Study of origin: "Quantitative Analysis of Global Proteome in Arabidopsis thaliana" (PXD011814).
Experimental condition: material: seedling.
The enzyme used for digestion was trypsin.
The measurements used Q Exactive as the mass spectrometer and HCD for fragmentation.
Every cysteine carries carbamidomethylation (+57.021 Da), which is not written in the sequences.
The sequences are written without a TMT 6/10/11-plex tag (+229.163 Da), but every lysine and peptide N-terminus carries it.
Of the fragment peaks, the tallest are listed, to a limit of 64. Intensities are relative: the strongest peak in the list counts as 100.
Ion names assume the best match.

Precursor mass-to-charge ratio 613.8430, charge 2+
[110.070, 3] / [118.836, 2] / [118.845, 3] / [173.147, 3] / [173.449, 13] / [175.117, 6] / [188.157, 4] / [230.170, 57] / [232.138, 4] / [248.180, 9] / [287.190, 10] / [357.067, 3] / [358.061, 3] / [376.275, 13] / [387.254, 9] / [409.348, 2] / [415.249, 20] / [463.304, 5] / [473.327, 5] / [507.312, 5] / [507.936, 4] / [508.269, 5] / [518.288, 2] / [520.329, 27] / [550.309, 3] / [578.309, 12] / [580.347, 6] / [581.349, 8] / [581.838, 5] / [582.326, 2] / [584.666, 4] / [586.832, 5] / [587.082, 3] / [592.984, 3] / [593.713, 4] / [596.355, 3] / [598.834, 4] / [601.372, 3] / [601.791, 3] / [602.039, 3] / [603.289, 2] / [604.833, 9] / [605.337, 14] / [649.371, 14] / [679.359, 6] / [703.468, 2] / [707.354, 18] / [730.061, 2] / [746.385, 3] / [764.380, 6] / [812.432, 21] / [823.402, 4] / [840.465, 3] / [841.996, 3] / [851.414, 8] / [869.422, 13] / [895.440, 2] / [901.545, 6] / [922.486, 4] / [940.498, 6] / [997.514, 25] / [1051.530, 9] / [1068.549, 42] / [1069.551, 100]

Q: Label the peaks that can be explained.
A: y1 at 376.28, y2 at 463.30, y3 at 520.33, y4 at 649.37, y5 at 812.43, y6 at 940.50, b1 at 287.19, b2 at 415.25, b3 at 578.31, b4 at 707.35, b5 at 764.38, b6 at 851.41, y6-H2O at 922.49, a2 at 387.25, a3 at 550.31, a4 at 679.36, precursor-H2O(2+) at 604.83, precursor-NH3(2+) at 605.34, whole tag at 230.17

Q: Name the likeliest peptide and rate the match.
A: {"GQYEGSK": "99%"}

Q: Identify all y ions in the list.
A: y1, y2, y3, y4, y5 and y6.

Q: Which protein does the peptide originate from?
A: Transmembrane 9 superfamily member 8 (TMN8, F4KIB2), residues 171 to 177 (not unique: other genes encoding it, 3).

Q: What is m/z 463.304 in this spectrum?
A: The ion at m/z 463.304 is y2, corresponding to the last 2 residues (SK), charge 1+.

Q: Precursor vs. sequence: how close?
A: Calculated m/z: 613.8427; error: +0.5 ppm.